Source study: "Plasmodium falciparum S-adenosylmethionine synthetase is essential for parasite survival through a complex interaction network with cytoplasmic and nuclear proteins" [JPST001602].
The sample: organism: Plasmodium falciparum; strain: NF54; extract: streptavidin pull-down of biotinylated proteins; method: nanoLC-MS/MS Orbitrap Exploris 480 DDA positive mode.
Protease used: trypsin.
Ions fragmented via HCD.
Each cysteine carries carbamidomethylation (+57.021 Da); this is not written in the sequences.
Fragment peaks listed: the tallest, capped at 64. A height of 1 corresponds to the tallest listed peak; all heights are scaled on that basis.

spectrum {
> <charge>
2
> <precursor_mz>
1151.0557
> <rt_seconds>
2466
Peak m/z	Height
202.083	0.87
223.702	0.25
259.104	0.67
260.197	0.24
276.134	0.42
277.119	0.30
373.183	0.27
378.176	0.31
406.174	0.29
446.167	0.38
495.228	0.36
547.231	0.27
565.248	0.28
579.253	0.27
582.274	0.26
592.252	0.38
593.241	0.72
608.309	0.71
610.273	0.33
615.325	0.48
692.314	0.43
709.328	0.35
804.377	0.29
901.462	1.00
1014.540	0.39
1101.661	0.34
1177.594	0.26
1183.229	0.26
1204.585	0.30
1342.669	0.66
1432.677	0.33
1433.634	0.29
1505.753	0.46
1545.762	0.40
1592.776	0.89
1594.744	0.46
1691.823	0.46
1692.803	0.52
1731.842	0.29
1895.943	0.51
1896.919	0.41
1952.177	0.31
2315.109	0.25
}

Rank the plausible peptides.
NSGFGFVSYDNVISAQHAIQF
Conf.: 99%

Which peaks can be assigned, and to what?
y(8) = 901.462 | y(14) = 1592.776 | b(2) = 202.083 | b(6)-NH3 = 593.241 | b(3) = 259.104 | y(12) = 1342.669 | y(17) = 1895.943 | y(5) = 615.325 | y(13) = 1505.753 | y(15) = 1691.823 | b(7)-NH3 = 692.314 | y(2)-H2O = 276.134 | y(9) = 1014.540 | b(6)-H2O = 592.252 | b(5)-NH3 = 446.167 | b(7) = 709.328 | b(6) = 610.273 | a(4) = 378.176 | y(2)-NH3 = 277.119 | b(4) = 406.174